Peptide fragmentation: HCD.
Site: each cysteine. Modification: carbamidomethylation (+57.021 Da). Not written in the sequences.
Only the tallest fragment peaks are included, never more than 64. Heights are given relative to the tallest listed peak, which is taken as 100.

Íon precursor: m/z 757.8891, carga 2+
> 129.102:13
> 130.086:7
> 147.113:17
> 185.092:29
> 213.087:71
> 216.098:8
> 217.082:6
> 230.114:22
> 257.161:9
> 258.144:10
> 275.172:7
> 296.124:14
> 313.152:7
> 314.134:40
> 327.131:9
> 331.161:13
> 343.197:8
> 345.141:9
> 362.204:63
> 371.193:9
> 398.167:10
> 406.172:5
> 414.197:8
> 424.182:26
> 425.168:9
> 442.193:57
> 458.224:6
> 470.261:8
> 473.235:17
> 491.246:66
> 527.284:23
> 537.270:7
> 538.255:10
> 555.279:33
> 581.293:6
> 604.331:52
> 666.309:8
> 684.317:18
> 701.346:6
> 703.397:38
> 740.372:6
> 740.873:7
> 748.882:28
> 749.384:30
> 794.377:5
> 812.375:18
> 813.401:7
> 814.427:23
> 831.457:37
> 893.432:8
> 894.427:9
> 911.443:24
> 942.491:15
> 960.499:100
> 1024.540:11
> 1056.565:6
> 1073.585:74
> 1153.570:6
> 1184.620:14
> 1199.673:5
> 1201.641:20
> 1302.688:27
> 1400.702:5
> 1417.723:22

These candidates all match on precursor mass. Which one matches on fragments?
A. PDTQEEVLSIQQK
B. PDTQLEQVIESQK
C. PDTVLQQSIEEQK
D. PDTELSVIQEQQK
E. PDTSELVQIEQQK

Choose B, PDTQLEQVIESQK.

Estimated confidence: 99%
Assignments:
mz,ion
960.50,y_8
1073.59,y_9
213.09,b_2
491.25,y_4
362.20,y_3
442.19,b_4
604.33,y_5
314.13,b_3
703.40,y_6
831.46,y_7
555.28,b_5
749.38,precursor-NH3^2
185.09,a_2
748.88,precursor-H2O^2
1302.69,y_11
424.18,b_4-H2O
911.44,b_8
527.28,a_5
814.43,y_7-NH3
1417.72,y_12
230.11,TQ internal
1201.64,y_10
684.32,b_6
812.38,b_7
473.24,y_4-H2O
147.11,y_1
942.49,y_8-H2O
296.12,b_3-H2O
1184.62,y_10-NH3
129.10,y_1-H2O
1024.54,b_9
258.14,y_2-NH3
538.26,b_5-NH3
371.19,QLE internal
894.43,b_8-NH3
257.16,y_2-H2O
327.13,DTQ-H2O internal
425.17,b_4-NH3
345.14,DTQ internal
216.10,SQ internal
470.26,LEQV internal
666.31,b_6-H2O
343.20,y_6-H2O^2
893.43,b_8-H2O
414.20,a_4
130.09,y_1-NH3
275.17,y_2
537.27,b_5-H2O
217.08,DT internal
1056.57,y_9-NH3
458.22,DTQL internal
1153.57,b_10
794.38,b_7-H2O
1400.70,y_12-NH3